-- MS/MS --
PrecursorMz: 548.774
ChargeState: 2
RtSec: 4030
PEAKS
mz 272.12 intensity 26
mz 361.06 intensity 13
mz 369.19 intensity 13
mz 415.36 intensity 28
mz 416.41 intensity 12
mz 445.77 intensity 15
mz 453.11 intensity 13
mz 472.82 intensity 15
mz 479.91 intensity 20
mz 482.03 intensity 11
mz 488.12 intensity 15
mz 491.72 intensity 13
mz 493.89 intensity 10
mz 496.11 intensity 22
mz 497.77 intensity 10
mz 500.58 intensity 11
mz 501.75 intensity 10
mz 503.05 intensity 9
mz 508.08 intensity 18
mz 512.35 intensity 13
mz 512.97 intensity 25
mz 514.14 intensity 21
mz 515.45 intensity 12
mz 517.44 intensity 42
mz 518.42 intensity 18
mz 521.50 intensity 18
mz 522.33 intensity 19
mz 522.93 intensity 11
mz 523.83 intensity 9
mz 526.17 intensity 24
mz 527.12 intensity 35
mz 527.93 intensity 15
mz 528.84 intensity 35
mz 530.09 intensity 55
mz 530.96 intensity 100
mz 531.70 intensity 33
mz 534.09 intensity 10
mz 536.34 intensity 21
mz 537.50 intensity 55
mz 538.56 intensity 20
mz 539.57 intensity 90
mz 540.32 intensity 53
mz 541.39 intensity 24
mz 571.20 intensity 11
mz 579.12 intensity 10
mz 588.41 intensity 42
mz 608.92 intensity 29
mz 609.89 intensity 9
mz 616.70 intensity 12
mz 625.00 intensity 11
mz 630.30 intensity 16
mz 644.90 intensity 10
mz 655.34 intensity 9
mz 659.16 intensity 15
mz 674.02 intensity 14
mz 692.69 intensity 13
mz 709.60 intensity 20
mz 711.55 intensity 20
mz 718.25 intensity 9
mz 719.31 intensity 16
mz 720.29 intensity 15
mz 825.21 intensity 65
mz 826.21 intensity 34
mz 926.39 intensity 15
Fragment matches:
ion	m/z
y2 +WR	361.06
y3 +F	508.08
y6 +DTT	825.21
y7 +T	926.39
b2 +(+57.02)-IT	272.12
b4 +DT	488.12
b3-18	369.19
b5-18	571.20
b6-18	718.25
precursor-18^2	539.57
y6 isotope	826.21
Potential peptides:
1) (+57.02)-ITDTTFWR (confidence 0.80)
2) something unlisted (confidence 0.20)

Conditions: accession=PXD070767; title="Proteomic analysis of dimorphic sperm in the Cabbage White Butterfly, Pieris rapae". Sample from Pieris rapae rapae. Sample details: health: wild-caught adult male. Digestion protease: trypsin. The instrument in this experiment was Orbitrap Fusion Lumos; ions were fragmented by CID. MS2 resolution: low (0.5 m/z tolerance).